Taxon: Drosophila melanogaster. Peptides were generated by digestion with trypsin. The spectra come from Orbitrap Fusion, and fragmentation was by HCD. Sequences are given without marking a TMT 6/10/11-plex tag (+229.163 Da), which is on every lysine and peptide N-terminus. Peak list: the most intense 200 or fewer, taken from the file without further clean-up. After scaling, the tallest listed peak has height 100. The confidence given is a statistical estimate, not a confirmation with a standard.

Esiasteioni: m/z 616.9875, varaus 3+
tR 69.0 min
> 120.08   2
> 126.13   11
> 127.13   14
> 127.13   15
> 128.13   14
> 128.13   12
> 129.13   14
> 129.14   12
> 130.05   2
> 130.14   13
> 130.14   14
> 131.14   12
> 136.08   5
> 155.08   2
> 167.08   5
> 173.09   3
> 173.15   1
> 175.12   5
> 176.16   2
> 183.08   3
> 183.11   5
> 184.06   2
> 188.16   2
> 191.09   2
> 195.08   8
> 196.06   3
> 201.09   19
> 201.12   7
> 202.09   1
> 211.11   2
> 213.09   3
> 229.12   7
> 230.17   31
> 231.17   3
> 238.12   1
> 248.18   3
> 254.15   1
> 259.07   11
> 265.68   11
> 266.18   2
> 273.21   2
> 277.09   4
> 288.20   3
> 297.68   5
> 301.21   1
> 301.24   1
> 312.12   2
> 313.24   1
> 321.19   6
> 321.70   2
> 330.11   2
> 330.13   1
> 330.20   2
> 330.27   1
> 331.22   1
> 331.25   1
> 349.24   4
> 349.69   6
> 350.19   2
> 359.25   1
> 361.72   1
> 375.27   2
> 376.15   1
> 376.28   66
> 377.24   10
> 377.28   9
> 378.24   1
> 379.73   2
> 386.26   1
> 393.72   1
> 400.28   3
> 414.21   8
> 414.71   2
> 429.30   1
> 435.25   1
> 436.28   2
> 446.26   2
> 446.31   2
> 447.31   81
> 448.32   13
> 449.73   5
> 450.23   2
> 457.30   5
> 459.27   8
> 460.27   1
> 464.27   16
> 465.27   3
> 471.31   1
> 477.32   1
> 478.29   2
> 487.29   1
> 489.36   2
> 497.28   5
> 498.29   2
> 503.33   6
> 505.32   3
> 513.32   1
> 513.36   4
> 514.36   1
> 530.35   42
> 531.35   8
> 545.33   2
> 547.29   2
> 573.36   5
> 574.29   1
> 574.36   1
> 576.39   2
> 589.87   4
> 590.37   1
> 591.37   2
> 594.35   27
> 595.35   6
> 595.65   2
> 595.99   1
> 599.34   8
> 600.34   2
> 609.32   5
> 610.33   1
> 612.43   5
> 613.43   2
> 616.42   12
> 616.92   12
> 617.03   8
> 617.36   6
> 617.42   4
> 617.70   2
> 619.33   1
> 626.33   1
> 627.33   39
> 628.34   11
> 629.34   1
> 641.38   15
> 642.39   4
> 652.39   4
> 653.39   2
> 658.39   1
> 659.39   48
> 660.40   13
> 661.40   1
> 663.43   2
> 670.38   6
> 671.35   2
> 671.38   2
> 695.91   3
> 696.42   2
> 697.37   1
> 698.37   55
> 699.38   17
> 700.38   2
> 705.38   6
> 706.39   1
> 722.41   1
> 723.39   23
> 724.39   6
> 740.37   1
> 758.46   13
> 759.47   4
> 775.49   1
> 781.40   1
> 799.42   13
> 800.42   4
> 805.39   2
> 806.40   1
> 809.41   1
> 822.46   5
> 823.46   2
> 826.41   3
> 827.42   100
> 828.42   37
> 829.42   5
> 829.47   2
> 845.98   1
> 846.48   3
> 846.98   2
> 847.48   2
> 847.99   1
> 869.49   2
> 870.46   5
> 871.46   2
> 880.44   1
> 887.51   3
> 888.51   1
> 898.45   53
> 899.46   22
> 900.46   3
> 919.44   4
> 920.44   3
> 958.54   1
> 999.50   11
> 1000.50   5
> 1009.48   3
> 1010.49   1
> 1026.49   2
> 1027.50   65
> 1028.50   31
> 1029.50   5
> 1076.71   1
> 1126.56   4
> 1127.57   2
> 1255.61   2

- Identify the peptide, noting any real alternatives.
  FSYAEAEVEM[Oxidation]AK 99%

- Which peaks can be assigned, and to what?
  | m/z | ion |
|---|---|
| 120.08 | imm F |
| 126.13 | tag reporter |
| 127.13 | tag reporter |
| 127.13 | tag reporter |
| 128.13 | tag reporter |
| 128.13 | tag reporter |
| 129.13 | tag reporter |
| 129.14 | tag reporter |
| 130.14 | tag reporter |
| 130.14 | tag reporter |
| 131.14 | tag reporter |
| 136.08 | imm Y |
| 173.09 | int. AE-CO |
| 183.08 | int. AE-H2O |
| 201.09 | int. AE |
| 201.12 | int. EV-CO |
| 202.09 | int. AE+i |
| 211.11 | int. EV-H2O |
| 229.12 | int. EV |
| 230.17 | tag ion |
| 231.17 | tag ion+i |
| 259.07 | int. EM[Oxidation]-H2O |
| 265.68 | y3-CH4SO^2 |
| 266.18 | y3-CH4SO^2+i |
| 277.09 | int. EM[Oxidation] |
| 297.68 | y3^2 |
| 312.12 | int. EAE-H2O |
| 330.13 | int. EAE |
| 349.24 | a1 |
| 359.25 | y1-NH3 |
| 376.15 | int. VEM[Oxidation] |
| 376.28 | y1 |
| 377.24 | b1 |
| 377.28 | y1+i |
| 378.24 | b1+i |
| 429.30 | y2-H2O |
| 436.28 | a2 |
| 446.26 | b2-H2O |
| 447.31 | y2 |
| 448.32 | y2+i |
| 464.27 | b2 |
| 465.27 | b2+i |
| 530.35 | y3-CH4SO |
| 531.35 | y3-CH4SO+i |
| 594.35 | y3 |
| 595.35 | y3+i |
| 595.65 | precursor-CH4SO^3 |
| 595.99 | precursor-CH4SO^3+i |
| 599.34 | a3 |
| 600.34 | a3+i |
| 609.32 | b3-H2O |
| 610.33 | b3-H2O+i |
| 627.33 | b3 |
| 628.34 | b3+i |
| 629.34 | b3+2i |
| 659.39 | y4-CH4SO |
| 660.40 | y4-CH4SO+i |
| 661.40 | y4-CH4SO+2i |
| 670.38 | a4 |
| 671.38 | a4+i |
| 698.37 | b4 |
| 699.38 | b4+i |
| 700.38 | b4+2i |
| 705.38 | y4-H2O |
| 706.39 | y4-H2O+i |
| 723.39 | y4 |
| 724.39 | y4+i |
| 758.46 | y5-CH4SO |
| 759.47 | y5-CH4SO+i |
| 799.42 | a5 |
| 800.42 | a5+i |
| 809.41 | b5-H2O |
| 822.46 | y5 |
| 823.46 | y5+i |
| 827.42 | b5 |
| 828.42 | b5+i |
| 829.42 | b5+2i |
| 870.46 | a6 |
| 871.46 | a6+i |
| 880.44 | b6-H2O |
| 887.51 | y6-CH4SO |
| 888.51 | y6-CH4SO+i |
| 898.45 | b6 |
| 899.46 | b6+i |
| 900.46 | b6+2i |
| 958.54 | y7-CH4SO |
| 999.50 | a7 |
| 1000.50 | a7+i |
| 1009.48 | b7-H2O |
| 1010.49 | b7-H2O+i |
| 1027.50 | b7 |
| 1028.50 | b7+i |
| 1029.50 | b7+2i |
| 1126.56 | b8 |
| 1127.57 | b8+i |
| 1255.61 | b9 |
Further peaks fit a co-eluting peptide: TFIMVKPDGVQR [z=3] - y1 175.12, y4 459.27, b2 478.29, y5 574.29, b3 591.37, y6 671.35, b4 722.41